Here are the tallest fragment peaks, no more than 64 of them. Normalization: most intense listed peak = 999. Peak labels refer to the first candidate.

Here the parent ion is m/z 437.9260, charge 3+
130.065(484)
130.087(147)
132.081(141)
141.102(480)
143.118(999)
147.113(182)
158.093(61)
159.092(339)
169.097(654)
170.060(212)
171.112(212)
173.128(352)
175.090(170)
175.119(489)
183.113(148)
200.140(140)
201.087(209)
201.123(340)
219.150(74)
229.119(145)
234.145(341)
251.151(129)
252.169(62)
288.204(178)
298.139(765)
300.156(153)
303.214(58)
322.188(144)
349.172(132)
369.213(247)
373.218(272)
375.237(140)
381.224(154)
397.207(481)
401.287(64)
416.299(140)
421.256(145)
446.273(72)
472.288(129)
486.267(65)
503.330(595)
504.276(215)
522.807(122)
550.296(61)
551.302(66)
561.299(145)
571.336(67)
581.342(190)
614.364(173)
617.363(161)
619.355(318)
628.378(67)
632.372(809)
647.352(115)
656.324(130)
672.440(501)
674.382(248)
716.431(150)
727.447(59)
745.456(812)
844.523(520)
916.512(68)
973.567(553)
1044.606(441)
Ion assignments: 147.11: y1 +K; 303.21: y2 +R; 416.30: y3 +I; 503.33: y4 +S; 252.17: y4²⁺; 632.37: y5 +E; 745.46: y6 +L; 844.52: y7 +V; 973.57: y8 +E; 1044.61: y9 +A; 522.81: y9²⁺; 571.34: y10²⁺ +P; 381.22: y10³⁺; 171.11: b2 +AV; 130.09: y1-NH3; 200.14: y3-NH3²⁺; 614.36: y5-H2O; 727.45: y6-H2O; 143.12: a2; 298.14: internal-PAE; 300.16: internal-AEV; 397.21: internal-VPAE; 486.27: internal-ESIR
Proposed peptides:
1. AVPAEVLESIRK (firm, 99%)
Modifications: none
Chemical formula: C58H102N16O18
Calculated mass: 1310.7558 Da
Intensity explained: 47%
Backbone bonds with an ion: 10 of 11
From protein: Isopropylmalate dehydrogenase-like domain-containing protein (KK1_012846, A0A151THL9)
Taxon: Cajanus cajan
Neutral mass: 1310.756 Da

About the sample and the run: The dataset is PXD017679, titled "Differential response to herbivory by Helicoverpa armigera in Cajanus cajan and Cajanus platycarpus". Species: Cajanus cajan. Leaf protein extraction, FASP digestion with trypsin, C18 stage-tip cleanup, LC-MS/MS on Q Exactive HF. Recorded for this sample: material: leaf. Proteolytic enzyme: trypsin. Recorded on Q Exactive HF.